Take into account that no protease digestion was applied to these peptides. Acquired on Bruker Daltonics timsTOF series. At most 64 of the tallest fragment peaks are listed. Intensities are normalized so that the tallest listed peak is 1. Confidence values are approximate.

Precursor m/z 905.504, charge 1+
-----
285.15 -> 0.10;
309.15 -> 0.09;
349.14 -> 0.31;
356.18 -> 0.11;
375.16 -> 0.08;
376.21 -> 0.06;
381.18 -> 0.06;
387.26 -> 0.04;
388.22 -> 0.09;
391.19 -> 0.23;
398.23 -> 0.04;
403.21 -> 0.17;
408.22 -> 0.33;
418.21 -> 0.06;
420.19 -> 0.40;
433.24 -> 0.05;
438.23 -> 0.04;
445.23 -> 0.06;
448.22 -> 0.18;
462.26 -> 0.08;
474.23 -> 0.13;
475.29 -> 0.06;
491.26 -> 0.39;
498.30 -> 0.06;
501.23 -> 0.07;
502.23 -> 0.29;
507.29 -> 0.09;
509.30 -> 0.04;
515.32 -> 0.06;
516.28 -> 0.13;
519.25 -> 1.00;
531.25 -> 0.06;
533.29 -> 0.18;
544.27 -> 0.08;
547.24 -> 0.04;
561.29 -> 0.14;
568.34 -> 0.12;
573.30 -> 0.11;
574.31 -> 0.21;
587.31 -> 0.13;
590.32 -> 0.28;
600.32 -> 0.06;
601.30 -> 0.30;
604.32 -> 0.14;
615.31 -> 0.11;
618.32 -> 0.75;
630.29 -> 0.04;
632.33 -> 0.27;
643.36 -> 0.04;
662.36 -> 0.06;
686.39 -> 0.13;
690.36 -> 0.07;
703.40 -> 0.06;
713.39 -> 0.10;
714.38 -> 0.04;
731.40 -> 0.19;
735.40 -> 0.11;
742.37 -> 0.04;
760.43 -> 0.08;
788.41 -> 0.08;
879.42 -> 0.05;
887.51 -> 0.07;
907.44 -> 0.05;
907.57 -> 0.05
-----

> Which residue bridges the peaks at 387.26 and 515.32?
The interval measures 128.06 and matches glutamine (Q), residue mass 128.06.

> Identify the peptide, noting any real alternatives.
VAYGQVLGV
Conf.: firm, 99%

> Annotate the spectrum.
* 387.26 = y4
* 515.32 = y5
* 735.40 = y7
* 391.19 = b4
* 519.25 = b5
* 618.32 = b6
* 731.40 = b7
* 788.41 = b8
* 501.23 = b5-H2O
* 502.23 = b5-NH3
* 600.32 = b6-H2O
* 601.30 = b6-NH3
* 713.39 = b7-H2O
* 714.38 = b7-NH3
* 491.26 = a5
* 590.32 = a6
* 703.40 = a7
* 760.43 = a8
* 285.15 = int. GQV
* 349.14 = int. YGQ
* 398.23 = int. GQVL
* 448.22 = int. YGQV

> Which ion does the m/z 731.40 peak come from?
What appears at m/z 731.40 is b7, namely the first 7 residues (VAYGQVL), charge 1+.

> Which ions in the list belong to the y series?
y4, y5 and y7.

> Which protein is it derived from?
Protein YIPF4 (YIPF4, Q9BSR8), residues 162 to 170.

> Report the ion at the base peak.
The peak at m/z 519.25 is b5: the first 5 residues (VAYGQ), charge 1+.